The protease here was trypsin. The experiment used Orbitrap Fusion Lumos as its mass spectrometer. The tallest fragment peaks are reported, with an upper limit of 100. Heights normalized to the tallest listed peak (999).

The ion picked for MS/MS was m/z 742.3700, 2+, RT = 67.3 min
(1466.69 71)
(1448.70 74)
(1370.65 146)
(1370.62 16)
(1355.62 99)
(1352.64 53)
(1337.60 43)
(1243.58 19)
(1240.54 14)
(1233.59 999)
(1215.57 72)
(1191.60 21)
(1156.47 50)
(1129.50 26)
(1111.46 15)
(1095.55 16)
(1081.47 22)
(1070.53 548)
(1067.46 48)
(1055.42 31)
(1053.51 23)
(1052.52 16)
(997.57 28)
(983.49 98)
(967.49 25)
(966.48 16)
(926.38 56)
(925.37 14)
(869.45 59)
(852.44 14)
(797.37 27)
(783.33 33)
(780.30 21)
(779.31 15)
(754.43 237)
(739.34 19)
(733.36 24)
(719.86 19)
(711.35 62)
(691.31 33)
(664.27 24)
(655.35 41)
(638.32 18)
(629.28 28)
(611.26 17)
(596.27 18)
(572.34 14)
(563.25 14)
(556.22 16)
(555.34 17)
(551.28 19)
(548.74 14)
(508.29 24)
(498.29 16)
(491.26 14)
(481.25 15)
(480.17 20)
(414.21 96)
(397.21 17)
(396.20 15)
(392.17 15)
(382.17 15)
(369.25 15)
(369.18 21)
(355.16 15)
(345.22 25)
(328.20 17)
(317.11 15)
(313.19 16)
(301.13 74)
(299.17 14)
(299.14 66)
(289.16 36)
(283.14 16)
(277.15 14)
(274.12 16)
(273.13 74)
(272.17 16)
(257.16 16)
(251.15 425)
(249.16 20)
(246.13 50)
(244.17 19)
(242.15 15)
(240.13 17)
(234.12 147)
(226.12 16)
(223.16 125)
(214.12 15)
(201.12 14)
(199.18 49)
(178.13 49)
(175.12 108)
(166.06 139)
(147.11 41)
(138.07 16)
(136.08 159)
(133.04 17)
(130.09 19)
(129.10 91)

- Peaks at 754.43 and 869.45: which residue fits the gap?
  Difference 115.02, in line with aspartate (D) (residue mass 115.03).

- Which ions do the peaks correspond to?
  175.12 (y1 +R); 345.22 (y3 +AV); 508.29 (y4 +Y); 655.35 (y5 +F); 754.43 (y6 +V); 869.45 (y7 +D); 983.49 (y8 +N); 1070.53 (y9 +S); 1233.59 (y10 +Y); 1370.65 (y11 +H); 251.15 (b2 +LH); 414.21 (b3 +Y); 257.16 (y2-NH3); 328.20 (y3-NH3); 491.26 (y4-NH3); 966.48 (y8-NH3); 1052.52 (y9-H2O); 1053.51 (y9-NH3); 1215.57 (y10-H2O); 1352.64 (y11-H2O); 396.20 (b3-H2O); 223.16 (a2); 733.36 (parent-H2O 2+); 273.13 (internal-HY-CO); 301.13 (internal-HY); 317.11 (internal-SND); 382.17 (internal-FYA); 480.17 (internal-YSND); 481.25 (internal-VFYA); 136.08 (imm Y)

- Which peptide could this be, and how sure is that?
  - LHYSNDVFYAVR 99%

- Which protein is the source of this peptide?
  GST N-terminal domain-containing protein (g.30810, A0A1B6FNF3, Cuerna arida), residues 109 to 120.

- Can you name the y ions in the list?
  y1, y3, y4, y5, y6, y7, y8, y9, y10 and y11.

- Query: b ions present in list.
  b2 and b3.